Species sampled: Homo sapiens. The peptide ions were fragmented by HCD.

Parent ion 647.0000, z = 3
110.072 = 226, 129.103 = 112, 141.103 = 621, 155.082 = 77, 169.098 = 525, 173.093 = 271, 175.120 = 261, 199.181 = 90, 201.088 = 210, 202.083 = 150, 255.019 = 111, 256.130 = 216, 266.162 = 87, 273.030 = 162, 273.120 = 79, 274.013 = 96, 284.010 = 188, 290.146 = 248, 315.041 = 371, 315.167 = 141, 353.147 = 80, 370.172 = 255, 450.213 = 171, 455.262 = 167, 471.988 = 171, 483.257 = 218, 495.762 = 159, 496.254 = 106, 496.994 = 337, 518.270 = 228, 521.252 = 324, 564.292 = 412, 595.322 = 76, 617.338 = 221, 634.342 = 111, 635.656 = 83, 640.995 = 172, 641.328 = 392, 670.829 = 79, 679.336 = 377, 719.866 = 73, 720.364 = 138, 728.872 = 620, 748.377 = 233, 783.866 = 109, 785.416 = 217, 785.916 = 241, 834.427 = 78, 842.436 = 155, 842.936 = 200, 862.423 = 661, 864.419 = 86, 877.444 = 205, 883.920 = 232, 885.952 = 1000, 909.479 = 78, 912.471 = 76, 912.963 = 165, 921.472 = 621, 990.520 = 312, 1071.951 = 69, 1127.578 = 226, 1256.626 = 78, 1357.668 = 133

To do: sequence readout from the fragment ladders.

Since the precursor at m/z 647.0000 has charge 3+, its neutral mass is 1937.978 Da.

We read the y series from the C-terminus, starting from water plus a proton (19.018):
y1 175.120: +156.102 = R
y? 450.213: +275.093 = maybe M(+15.99) + Q; order not shown
y? 521.252: +71.039 = A
y? 634.342: +113.090 = L/I
y? 748.377: +114.035 = N
y? 862.423: +114.046 = N
y? 990.520: +128.097 = K
y? 1127.578: +137.058 = H
y? 1256.626: +129.048 = E
y? 1357.668: +101.042 = T
From the last y ion to the intact peptide (MH+): 581.32 = an open gap

Starting from a proton (1.007), the b series reads from the N-terminus:
b2 169.098: +168.091 = maybe A + P; order not shown
b3 256.130: +87.032 = S
b4 370.172: +114.042 = N
b5 483.257: +113.085 = L/I

The complement of y 1357.668 lies 99.07 from b 483.257: V

That gives [gap 168.091]SNLVTEHKNNLA[gap 275.093]R; these steps do not settle the rest. Read L as L or I.

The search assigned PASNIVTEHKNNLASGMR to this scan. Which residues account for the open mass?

168.091 = PA (calculated 168.090)
275.093 = SGM (calculated 275.094)
Peptide mass: 1937.974 Da (calculated).

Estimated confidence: 99%
Marked peaks: {"175.120": "y1+", "450.213": "y4+", "521.252": "y5+", "634.342": "y6+", "748.377": "y7+", "862.423": "y8+", "990.520": "y9+", "495.762": "y9++", "1127.578": "y10+", "564.292": "y10++", "1256.626": "y11+", "1357.668": "y12+", "679.336": "y12++", "728.872": "y13++", "785.416": "y14++", "842.436": "y15++", "885.952": "y16++", "921.472": "y17++", "169.098": "b2+", "256.130": "b3+", "370.172": "b4+", "483.257": "b5+", "670.829": "y12-NH3++", "719.866": "y13-H2O++", "720.364": "y13-NH3++", "877.444": "y16-NH3++", "912.471": "y17-H2O++", "912.963": "y17-NH3++", "353.147": "b4-NH3+", "141.103": "a2+", "455.262": "a5+", "640.995": "parent-H2O+++", "641.328": "parent-NH3+++", "202.083": "internal SN", "266.162": "internal HK", "273.120": "internal ASN", "315.167": "internal SNI", "496.254": "internal TEHK", "110.072": "Imm-H", "785.916": "y14++ M+1", "842.936": "y15++ M+1"}